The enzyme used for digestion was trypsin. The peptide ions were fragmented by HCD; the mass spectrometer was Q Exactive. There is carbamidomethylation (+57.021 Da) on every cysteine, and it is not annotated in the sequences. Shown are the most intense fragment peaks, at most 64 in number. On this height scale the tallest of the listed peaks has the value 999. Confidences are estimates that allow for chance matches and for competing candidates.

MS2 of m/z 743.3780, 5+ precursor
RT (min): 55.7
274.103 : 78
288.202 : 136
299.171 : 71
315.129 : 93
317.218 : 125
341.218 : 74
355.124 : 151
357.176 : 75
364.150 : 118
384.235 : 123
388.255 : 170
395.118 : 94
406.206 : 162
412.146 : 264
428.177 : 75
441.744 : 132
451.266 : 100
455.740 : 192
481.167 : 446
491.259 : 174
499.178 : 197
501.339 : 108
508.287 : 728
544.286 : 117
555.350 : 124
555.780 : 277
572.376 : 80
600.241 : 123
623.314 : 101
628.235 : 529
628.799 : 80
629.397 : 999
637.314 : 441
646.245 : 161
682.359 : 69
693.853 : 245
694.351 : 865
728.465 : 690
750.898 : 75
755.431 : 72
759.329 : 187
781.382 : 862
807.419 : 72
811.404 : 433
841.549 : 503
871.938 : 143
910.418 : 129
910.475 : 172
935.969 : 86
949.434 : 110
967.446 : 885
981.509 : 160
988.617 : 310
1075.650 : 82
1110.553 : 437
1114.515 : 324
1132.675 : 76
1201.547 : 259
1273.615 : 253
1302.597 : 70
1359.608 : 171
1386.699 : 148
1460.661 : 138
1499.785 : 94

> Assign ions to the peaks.
internal GES (274.103); y2 (288.202); internal AGVA (299.171); internal NEA (315.129); internal LLN (341.218); internal LNE (357.176); internal AEY (364.150); b3 (384.235); b7++ (406.206); internal PSNE (428.177); y3 (451.266); b8++ (455.740); b9++ (491.259); y4 (508.287); b10++ (555.780); b11-NH3++ (628.799); b11++ (637.314); b6 (682.359); b12++ (693.853); y6 (694.351); y7 (781.382); b14++ (807.419); b7 (811.404); b15++ (871.938); y8 (910.418); b8 (910.475); b17++ (935.969); y9-H2O (949.434); y9 (967.446); b9 (981.509); b10 (1110.553); y10 (1114.515); y11 (1201.547); b11 (1273.615); y12 (1302.597); y13 (1359.608); b12 (1386.699); y14 (1460.661); b13 (1499.785)

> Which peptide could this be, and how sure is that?
LNRPSNEVAEYLLNEAGVAVLTGTSFGESGEGYLR
Estimated probability: 0.99

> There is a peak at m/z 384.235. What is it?
Ion b3 is the peak at m/z 384.235: the first 3 residues (LNR), charge 1+.